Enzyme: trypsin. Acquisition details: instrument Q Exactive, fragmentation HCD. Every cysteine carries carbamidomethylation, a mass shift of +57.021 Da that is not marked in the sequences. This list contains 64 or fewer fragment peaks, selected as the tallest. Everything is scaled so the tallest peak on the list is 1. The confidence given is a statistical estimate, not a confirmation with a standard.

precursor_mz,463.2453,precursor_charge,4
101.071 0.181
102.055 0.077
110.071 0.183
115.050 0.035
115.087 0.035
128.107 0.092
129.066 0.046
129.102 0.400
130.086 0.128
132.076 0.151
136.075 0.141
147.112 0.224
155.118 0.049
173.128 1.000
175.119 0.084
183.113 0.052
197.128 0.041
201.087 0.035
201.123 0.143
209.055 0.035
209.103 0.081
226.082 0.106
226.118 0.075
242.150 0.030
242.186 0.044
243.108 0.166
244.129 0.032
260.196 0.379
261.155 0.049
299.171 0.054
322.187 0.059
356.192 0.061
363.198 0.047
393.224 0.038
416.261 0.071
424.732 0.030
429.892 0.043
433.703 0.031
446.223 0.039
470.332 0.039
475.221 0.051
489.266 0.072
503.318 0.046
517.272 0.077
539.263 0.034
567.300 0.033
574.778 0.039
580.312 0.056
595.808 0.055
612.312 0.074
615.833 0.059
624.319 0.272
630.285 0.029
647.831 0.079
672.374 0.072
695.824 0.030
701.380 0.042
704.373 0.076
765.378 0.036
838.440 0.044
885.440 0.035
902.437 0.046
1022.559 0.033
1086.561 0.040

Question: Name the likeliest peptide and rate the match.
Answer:
1) TVNQLAHALHM(ox)DKDLK: 99%

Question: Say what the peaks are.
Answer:
immonium Q 101.071
immonium H 110.071
y_1-H2O 129.102
y_1-NH3 130.086
y_1 147.112
a_2 173.128
b_2-H2O 183.113
b_2 201.123
internal-AH 209.103
internal-QL 242.150
y_2-H2O 242.186
internal-NQ 243.108
internal-DK 244.129
y_2 260.196
internal-LAH 322.187
internal-NQL 356.192
internal-LAHA 393.224
y_4 503.318
y_10-CH4SO 2+ 580.312
y_10 2+ 612.312
y_11-CH4SO 2+ 615.833
y_11 2+ 647.831
y_12-CH4SO 2+ 672.374
y_6-CH4SO 701.380
y_12 2+ 704.373
y_6 765.378
y_7-CH4SO 838.440
y_7 902.437
y_9-CH4SO 1022.559
y_9 1086.561

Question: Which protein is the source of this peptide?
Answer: Mitofusin-1 (MFN1, Q8IWA4), residues 138 to 153.

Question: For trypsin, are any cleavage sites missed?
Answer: Count: 1. Location: after K13.

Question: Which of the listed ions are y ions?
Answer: y1, y2, y4, y6, y7, y9, y10, y11 and y12.

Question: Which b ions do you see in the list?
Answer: b2.